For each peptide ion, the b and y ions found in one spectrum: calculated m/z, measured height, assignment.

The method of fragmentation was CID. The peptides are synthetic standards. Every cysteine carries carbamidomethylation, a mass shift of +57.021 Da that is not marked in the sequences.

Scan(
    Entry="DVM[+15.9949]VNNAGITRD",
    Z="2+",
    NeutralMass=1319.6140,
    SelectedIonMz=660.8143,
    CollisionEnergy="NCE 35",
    masses=[215.103,290.146,316.672,362.138,373.693,391.194,461.206,480.249,504.278,553.767,561.299,575.249,594.296,603.301,632.336,689.292,746.379,760.329,817.351,860.422,930.435,959.490,1031.483,1106.526],
    heights=[300,1600,100,3799,500,7598,2100,200,1600,10000,5498,1300,7900,1400,3501,1500,3000,3000,700,7300,4500,4900,1600,900],
    assignment=["b2","y2","y6^2+","b3","y7^2+","y3","b4","y9^2+","y4","y10^2+","y5","b5","b11^2+","y11^2+","y6","b6","y7","b7","b8","y8","b9","y9","b10","y10"]
)

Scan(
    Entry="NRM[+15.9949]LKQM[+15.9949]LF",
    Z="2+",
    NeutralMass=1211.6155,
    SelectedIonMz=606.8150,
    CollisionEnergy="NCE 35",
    masses=[426.206,524.276,531.271,554.264,659.366,682.359,787.424],
    heights=[2000,10000,7002,2000,6001,2000,3000],
    assignment=["y3","b8^2+","b4","y4","b5","y5","b6"]
)

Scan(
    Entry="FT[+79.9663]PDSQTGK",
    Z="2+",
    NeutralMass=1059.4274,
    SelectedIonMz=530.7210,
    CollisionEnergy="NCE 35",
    masses=[204.134,305.182,329.090,366.680,433.241,457.187,520.273,541.169,635.299,732.352,913.366],
    heights=[100,300,4399,1000,200,200,500,100,200,10000,200],
    assignment=["y2","y3","b2","y7^2+","y4","y8^2+","y5","b4","y6","y7","y8"]
)

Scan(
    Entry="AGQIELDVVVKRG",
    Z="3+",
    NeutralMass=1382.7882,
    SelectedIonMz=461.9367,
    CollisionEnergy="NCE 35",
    masses=[257.124,279.690,329.224,370.208,386.737,443.279,499.251,507.801,558.372,564.343,612.335,628.372,657.441,727.362],
    heights=[1500,100,1300,900,700,1899,1200,6099,300,10000,100,2000,3201,200],
    assignment=["b3","y5^2+","y6^2+","b4","y7^2+","y8^2+","b5","y9^2+","y5","y10^2+","b6","y11^2+","y6","b7"]
)

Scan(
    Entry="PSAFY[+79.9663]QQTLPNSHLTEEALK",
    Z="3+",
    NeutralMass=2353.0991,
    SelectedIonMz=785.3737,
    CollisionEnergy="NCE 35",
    masses=[256.129,260.197,331.234,403.198,460.277,470.759,514.275,571.296,589.319,619.822,646.227,676.364,690.367,726.888,774.286,776.335,790.918,803.451,832.877,854.947,883.401,902.344,940.510,947.922,976.462,1003.392,1012.443,1027.542,1047.962,1049.996,1085.514,1104.504,1116.476,1129.031,1141.585,1238.638,1327.572,1351.722,1452.769],
    heights=[200,100,400,400,700,500,300,300,400,10000,1200,2200,1400,1300,1600,2600,100,1300,300,800,200,900,700,500,2400,1000,700,700,1000,3799,3101,600,1300,2900,400,5200,200,200,200],
    assignment=["b3","y2","y3","b4","y4","y8^2+","y9^2+","y10^2+","y5","y11^2+","b5","y12^2+","y6","y13^2+","b6","b13^2+","y14^2+","y7","b14^2+","y15^2+","b15^2+","b7","y8","b16^2+","y16^2+","b8","b17^2+","y9","b18^2+","y17^2+","y18^2+","b19^2+","b9","y19^2+","y10","y11","b11","y12","y13"]
)

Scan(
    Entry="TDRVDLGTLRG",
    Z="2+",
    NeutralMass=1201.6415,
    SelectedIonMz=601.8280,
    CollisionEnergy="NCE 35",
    masses=[217.082,345.224,373.183,429.719,446.272,472.251,486.261,493.791,503.294,551.304,564.312,587.278,616.378,700.362,731.405,757.384,830.473,858.432,971.516,986.574],
    heights=[200,300,500,200,100,400,300,10000,1100,400,2200,5601,6699,400,1100,300,900,500,400,200],
    assignment=["b2","y3","b3","b8^2+","y4","b4","b9^2+","y9^2+","y5","y10^2+","b10^2+","b5","y6","b6","y7","b7","y8","b8","b9","y9"]
)

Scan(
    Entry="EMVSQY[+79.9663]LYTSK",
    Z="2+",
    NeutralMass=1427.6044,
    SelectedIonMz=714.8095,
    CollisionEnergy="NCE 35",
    masses=[234.145,261.090,335.193,360.159,427.688,447.191,491.718,498.256,535.234,575.249,584.768,611.340,650.288,818.279,854.370,931.363,982.428,1069.460,1094.426,1168.529,1195.474,1282.506],
    heights=[500,700,2000,800,100,200,500,3000,10000,800,5400,2000,700,300,6099,600,2400,9199,600,1400,300,200],
    assignment=["y2","b2","y3","b3","y6^2+","b4","y7^2+","y4","y8^2+","b5","y9^2+","y5","y10^2+","b6","y6","b7","y7","y8","b8","y9","b9","b10"]
)

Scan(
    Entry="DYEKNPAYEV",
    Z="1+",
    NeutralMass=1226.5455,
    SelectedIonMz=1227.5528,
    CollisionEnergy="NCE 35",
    masses=[408.140,410.192,536.235,578.282,650.278,692.325,747.331,818.368,820.420,949.463,981.431,1110.474,1112.526],
    heights=[600,100,1100,2700,6299,2000,300,1801,1801,800,8398,10000,3401],
    assignment=["b3","y3","b4","y5","b5","y6","b6","b7","y7","y8","b8","b9","y9"]
)

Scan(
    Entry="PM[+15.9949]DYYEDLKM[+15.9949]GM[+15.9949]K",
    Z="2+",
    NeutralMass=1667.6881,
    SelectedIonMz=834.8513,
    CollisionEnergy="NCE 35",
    masses=[360.122,498.205,523.186,626.300,686.249,712.807,739.384,761.799,815.292,854.411,930.319,983.454,1043.403,1146.517,1171.498,1309.580,1424.607],
    heights=[3333,3333,3333,1666,1666,1666,10000,3333,1666,3333,6665,3333,1666,3333,1666,3333,3333],
    assignment=["b3","y4","b4","y5","b5","y11^2+","y6","b12^2+","b6","y7","b7","y8","b8","y9","b9","y10","y11"]
)

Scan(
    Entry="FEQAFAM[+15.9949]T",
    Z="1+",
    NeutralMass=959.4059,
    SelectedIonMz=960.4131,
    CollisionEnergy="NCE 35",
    masses=[338.138,405.177,476.214,485.206,556.244,623.282,694.320,813.345,841.355],
    heights=[200,100,400,700,800,2600,4399,700,10000],
    assignment=["y3","b3","b4","y4","y5","b5","b6","y7","b7"]
)

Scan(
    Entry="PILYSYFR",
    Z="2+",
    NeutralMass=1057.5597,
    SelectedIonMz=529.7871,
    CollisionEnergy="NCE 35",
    masses=[175.119,211.144,322.187,324.228,481.261,485.251,487.292,572.283,574.324,735.346,737.387,848.430,961.514],
    heights=[100,2300,200,1400,200,700,700,2000,300,4700,100,10000,700],
    assignment=["y1","b2","y2","b3","y7^2+","y3","b4","y4","b5","y5","b6","y6","y7"]
)

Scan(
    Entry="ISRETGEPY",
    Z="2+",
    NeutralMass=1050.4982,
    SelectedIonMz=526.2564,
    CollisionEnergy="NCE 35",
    masses=[279.134,357.224,435.719,486.267,587.315,644.336,773.379,851.389,938.421],
    heights=[5601,100,2400,200,600,300,10000,200,200],
    assignment=["y2","b3","b8^2+","b4","b5","b6","b7","y7","y8"]
)

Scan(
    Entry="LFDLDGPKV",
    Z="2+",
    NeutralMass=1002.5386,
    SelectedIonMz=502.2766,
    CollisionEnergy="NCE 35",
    masses=[261.160,343.234,376.187,400.255,443.737,445.735,489.271,515.282,604.298,628.366,661.319,743.393,758.372,886.467,890.462],
    heights=[2300,200,1300,1300,400,300,400,900,900,1100,100,10000,100,700,1200],
    assignment=["b2","y3","b3","y4","b8^2+","y8^2+","b4","y5","b5","y6","b6","y7","b7","b8","y8"]
)